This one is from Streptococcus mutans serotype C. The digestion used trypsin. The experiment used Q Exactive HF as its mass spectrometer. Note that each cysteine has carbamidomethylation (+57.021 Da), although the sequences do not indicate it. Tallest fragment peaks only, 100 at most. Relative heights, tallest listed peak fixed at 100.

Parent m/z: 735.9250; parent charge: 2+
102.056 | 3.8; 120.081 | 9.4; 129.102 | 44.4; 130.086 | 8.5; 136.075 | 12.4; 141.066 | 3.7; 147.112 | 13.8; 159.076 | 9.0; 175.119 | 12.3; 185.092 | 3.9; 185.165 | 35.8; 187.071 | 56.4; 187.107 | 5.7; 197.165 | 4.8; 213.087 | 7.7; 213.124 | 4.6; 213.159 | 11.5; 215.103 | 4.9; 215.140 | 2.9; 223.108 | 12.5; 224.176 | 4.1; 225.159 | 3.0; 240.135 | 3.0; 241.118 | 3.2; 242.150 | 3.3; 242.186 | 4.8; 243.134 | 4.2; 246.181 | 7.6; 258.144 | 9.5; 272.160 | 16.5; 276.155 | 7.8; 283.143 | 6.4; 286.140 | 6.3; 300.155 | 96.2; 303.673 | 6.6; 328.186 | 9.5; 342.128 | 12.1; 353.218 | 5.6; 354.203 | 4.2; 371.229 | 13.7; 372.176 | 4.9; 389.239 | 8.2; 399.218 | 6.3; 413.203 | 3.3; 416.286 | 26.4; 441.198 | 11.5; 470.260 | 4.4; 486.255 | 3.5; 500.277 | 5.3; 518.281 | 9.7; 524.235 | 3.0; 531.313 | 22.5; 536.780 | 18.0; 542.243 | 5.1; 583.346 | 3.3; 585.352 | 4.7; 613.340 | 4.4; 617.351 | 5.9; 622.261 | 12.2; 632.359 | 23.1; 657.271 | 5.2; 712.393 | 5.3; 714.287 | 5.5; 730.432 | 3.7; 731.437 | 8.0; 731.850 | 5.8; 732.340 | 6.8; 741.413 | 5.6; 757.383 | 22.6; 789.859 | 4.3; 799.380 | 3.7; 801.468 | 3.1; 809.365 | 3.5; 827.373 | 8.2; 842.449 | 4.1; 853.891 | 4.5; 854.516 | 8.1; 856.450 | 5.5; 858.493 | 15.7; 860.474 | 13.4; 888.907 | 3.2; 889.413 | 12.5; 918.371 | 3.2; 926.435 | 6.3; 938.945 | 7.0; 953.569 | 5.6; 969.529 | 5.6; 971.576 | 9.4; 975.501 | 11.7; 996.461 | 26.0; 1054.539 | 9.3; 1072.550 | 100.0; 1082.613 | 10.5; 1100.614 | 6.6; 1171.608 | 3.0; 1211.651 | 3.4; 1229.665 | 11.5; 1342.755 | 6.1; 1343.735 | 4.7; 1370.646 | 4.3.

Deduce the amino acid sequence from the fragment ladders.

The 2+ precursor ion, m/z 735.9250, has neutral mass 1469.835 Da.

In the y series, reading runs from the C-terminus and begins at water plus a proton (19.018):
y1 147.112: +128.094 = K
y2 276.155: +129.043 = E
y3 389.239: +113.084 = L/I
y4 518.281: +129.042 = E
y5 617.351: +99.070 = V
y6 730.432: +113.081 = L/I
y7 801.468: +71.036 = A
y8 858.493: +57.025 = G
y9 971.576: +113.083 = L/I
y10 1100.614: +129.038 = E
y11 1229.665: +129.051 = E
y12 1342.755: +113.090 = L/I
Step from the final y ion to the whole peptide (MH+): 128.09 = K

We read the b series from the N-terminus, starting from a proton (1.007):
b2 242.186: +241.179 = tentatively K + L/I, order unknown
b3 371.229: +129.043 = E
b4 500.277: +129.048 = E
b? 741.413: +241.136 = tentatively L/I + Q, order unknown
b? 953.569: +212.156 = tentatively L/I + V, order unknown
b? 1082.613: +129.044 = E
What is left from the last b ion to MH+ less water: 370.22 = a gap (residues unknown)

The peptide comes out as KLEEIGALVEIEK, calculated mass 1469.834 Da. These steps cannot tell L from I.

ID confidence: 99%
Peak labels: 129.10 [y1-H2O]; 858.49 [y8]; 147.11 [y1]; 371.23 [b3]; 1229.67 [y11]; 1082.61 [b10]; 518.28 [y4]; 258.14 [y2-H2O]; 971.58 [y9]; 130.09 [y1-NH3]; 389.24 [y3]; 276.16 [y2]; 1100.61 [y10]; 1342.76 [y12]; 617.35 [y5]; 353.22 [b3-H2O]; 741.41 [b7]; 953.57 [b9]; 500.28 [b4]; 242.19 [b2]; 354.20 [b3-NH3]; 224.18 [b2-H2O]; 102.06 [imm E]; 730.43 [y6]; 1211.65 [y11-H2O]; 801.47 [y7]; 225.16 [b2-NH3]